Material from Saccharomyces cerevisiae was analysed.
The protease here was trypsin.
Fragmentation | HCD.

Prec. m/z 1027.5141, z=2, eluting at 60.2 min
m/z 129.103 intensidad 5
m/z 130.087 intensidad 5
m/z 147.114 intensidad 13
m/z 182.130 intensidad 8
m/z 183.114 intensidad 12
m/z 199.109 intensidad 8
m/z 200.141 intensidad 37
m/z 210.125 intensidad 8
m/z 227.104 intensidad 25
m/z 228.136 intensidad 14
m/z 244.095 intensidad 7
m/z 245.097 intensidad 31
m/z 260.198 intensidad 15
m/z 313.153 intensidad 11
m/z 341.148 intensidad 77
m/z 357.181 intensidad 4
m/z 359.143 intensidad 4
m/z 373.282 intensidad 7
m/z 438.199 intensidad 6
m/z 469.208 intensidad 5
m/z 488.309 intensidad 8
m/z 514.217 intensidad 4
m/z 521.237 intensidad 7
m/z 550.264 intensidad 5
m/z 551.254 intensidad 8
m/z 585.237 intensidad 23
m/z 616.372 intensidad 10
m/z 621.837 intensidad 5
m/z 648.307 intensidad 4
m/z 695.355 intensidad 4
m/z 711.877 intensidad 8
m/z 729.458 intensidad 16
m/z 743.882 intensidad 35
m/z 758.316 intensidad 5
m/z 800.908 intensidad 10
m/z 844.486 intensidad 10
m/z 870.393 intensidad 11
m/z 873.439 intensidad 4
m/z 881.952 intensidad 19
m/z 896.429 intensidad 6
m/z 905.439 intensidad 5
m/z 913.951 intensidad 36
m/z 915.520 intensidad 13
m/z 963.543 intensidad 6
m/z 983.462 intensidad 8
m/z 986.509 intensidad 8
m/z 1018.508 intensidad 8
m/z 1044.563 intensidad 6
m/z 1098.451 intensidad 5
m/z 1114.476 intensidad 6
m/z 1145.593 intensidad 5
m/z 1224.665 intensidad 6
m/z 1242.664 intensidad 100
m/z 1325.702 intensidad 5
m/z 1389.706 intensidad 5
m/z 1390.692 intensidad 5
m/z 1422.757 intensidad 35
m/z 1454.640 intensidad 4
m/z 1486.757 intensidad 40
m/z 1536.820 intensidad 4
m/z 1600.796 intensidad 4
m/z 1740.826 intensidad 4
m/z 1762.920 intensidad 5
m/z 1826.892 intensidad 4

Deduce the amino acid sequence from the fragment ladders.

Precursor m/z = 1027.5141, charge = 2+, neutral mass = 2053.014 Da.

The y series goes from the C-terminus, and its starting value is water plus a proton (19.018):
y1 147.114: +128.096 = K
y2 260.198: +113.084 = L/I
y3 373.282: +113.084 = L/I
y4 488.309: +115.027 = D
y5 616.372: +128.063 = Q
y6 729.458: +113.086 = L/I
y7 844.486: +115.028 = D
y8 915.520: +71.034 = A
y9 1044.563: +129.043 = E
y11 1242.664: +198.101 = a mass that would fit P + T
y12 1389.706: +147.042 = M(+15.99)
y13 1486.757: +97.051 = P
y14 1600.796: +114.039 = N
y16 1826.892: +226.096 = a mass that would fit E + P
Step from the final y ion to the whole peptide (MH+): 227.13 = a mass that would fit A + R, or L/I + N, or Q + V

The steps fix {227.13}{226.096}NPM(ox){198.101}EADLQDLLK, where a mass stands for residues that they leave open. Each L may be isoleucine.

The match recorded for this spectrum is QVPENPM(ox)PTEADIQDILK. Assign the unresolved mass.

227.13 = QV (calculated 227.127)
226.096 = PE (calculated 226.095)
198.101 = PT (calculated 198.100)
Total: 2053.004 Da calculated, 2053.014 Da from the precursor.

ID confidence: 0.99
Fragment annotation: 147.114 y1 | 260.198 y2 | 373.282 y3 | 488.309 y4 | 616.372 y5 | 729.458 y6 | 844.486 y7 | 915.520 y8 | 1044.563 y9 | 1242.664 y11 | 621.837 y11++ | 1389.706 y12 | 695.355 y12++ | 1486.757 y13 | 743.882 y13++ | 1600.796 y14 | 800.908 y14++ | 1826.892 y16 | 913.951 y16++ | 228.136 b2 | 129.103 y1-H2O | 130.087 y1-NH3 | 1224.665 y11-H2O | 1325.702 y12-CH4SO | 1422.757 y13-CH4SO | 711.877 y13-CH4SO++ | 881.952 y16-CH4SO++ | 905.439 y16-NH3++ | 210.125 b2-H2O | 550.264 b5-H2O | 551.254 b5-NH3 | 648.307 b6-NH3 | 200.141 a2 | 1018.508 precursor-H2O++ | 199.109 PT internal | 227.104 PE internal | 244.095 EN internal | 245.097 PM(ox) internal | 341.148 PEN internal | 357.181 DIQ internal | 359.143 NPM(ox) internal | 438.199 PENP internal | 514.217 PTEAD internal | 585.237 PENPM(ox) internal